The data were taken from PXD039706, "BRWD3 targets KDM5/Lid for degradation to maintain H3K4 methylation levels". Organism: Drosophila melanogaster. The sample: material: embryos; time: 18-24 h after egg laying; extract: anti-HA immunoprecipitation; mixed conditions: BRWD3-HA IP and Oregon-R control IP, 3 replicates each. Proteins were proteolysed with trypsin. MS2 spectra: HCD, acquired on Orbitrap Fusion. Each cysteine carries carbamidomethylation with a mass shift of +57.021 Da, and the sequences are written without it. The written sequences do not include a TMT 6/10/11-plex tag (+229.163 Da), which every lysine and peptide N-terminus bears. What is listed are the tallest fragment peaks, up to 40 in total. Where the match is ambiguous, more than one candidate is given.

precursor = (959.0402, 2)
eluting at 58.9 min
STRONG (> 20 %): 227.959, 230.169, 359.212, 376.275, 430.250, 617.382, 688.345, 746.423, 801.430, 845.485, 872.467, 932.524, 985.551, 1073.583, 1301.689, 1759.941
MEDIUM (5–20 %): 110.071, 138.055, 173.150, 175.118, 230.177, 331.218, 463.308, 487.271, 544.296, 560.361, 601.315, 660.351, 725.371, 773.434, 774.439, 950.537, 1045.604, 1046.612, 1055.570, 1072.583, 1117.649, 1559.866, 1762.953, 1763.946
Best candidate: EAGGGSLAISVEGPSK
Estimated confidence: confident
Elemental formula: C77[13C]8H143N19[15N]2O28
Theoretical neutral mass: 1916.0621 Da
Precursor mass error: +2.0 ppm
Share of listed intensity explained: 74%
Bond coverage: 15 of 15
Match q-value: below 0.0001
Precursor neutral mass: 1916.066 Da
Residues the ladder does not order: none
Matched peaks: 376.275 y1; 463.308 y2; 560.361 y3; 617.382 y4; 746.423 y5; 845.485 y6; 932.524 y7; 1045.604 y8; 359.212 b1; 430.250 b2; 487.271 b3; 544.296 b4; 601.315 b5; 688.345 b6; 801.430 b7; 872.467 b8; 985.551 b9; 1072.583 b10; 331.218 a1; 660.351 a6; 773.434 a7; 230.169 whole tag; 1046.612 y8 iso1